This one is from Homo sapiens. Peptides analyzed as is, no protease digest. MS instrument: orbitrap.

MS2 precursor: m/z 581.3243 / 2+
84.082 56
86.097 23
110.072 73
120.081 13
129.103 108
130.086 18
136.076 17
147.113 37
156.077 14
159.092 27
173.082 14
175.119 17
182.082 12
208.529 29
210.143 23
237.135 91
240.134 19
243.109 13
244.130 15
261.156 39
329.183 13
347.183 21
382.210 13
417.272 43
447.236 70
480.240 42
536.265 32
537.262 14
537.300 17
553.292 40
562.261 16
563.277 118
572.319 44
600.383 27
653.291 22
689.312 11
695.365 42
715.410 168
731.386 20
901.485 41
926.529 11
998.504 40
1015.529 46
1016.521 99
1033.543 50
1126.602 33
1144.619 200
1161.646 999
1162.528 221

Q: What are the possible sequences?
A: TRTKIDWNK - 99%

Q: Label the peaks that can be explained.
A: y1 147.11; y2 261.16; y3 447.24; y4 562.26; b5 600.38; b6 715.41; b7 901.49; b8 1015.53; y1-H2O 129.10; y1-NH3 130.09; y2-NH3 244.13; b8-NH3 998.50; p-H2O++ 572.32; Imm-K-NH3 84.08; Imm-L/I 86.10; Imm-W 159.09